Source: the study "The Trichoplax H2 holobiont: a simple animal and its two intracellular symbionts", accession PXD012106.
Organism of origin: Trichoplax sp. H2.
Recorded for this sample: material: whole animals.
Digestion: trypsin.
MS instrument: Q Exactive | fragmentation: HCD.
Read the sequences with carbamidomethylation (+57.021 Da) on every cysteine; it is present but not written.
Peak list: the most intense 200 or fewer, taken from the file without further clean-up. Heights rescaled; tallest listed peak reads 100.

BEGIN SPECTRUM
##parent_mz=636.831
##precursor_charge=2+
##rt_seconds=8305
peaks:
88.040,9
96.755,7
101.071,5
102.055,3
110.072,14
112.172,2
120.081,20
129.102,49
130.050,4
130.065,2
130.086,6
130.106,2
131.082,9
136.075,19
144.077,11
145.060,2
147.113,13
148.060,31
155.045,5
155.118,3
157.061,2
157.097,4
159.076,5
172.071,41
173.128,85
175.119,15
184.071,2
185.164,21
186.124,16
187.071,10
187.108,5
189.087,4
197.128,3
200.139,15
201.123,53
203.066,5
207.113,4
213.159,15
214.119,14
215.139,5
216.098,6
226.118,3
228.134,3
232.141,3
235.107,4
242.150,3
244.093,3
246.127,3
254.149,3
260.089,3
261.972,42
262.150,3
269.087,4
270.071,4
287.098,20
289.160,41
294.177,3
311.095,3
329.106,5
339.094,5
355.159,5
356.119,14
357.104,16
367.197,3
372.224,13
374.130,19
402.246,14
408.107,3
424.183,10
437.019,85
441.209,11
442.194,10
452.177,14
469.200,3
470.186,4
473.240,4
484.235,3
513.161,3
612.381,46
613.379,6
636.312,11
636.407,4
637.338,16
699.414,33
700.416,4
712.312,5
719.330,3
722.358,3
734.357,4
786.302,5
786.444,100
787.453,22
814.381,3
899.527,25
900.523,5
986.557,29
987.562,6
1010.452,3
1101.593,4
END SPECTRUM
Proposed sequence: NGDSLSSPIIGGR
Confidence in the match: firm, 99%
Formula: C52H89N17O20
Matched intensity: 40%
Bonds covered: 10 of 12
Protein: Cubilin (TRIADDRAFT_53561, B3RPJ1)
Protein positions: 2142-2154
Observed mass: 1271.647 Da
Stretches of unproven order: N1-G2, P8-I9
Labelled peaks:
88.040,D immonium
144.077,a2
155.045,b2-NH3
172.071,b2
175.119,y1
228.134,int. IGG
232.141,y2
260.089,int. GDS
269.087,b3-H2O
270.071,b3-NH3
287.098,b3
289.160,y3
356.119,b4-H2O
357.104,b4-NH3
374.130,b4
402.246,y4
469.200,b5-H2O
470.186,b5-NH3
612.381,y6
613.379,y6 M+1
699.414,y7
700.416,y7 M+1
786.444,y8
787.453,y8 M+1
899.527,y9
900.523,y9 M+1
986.557,y10
987.562,y10 M+1
1101.593,y11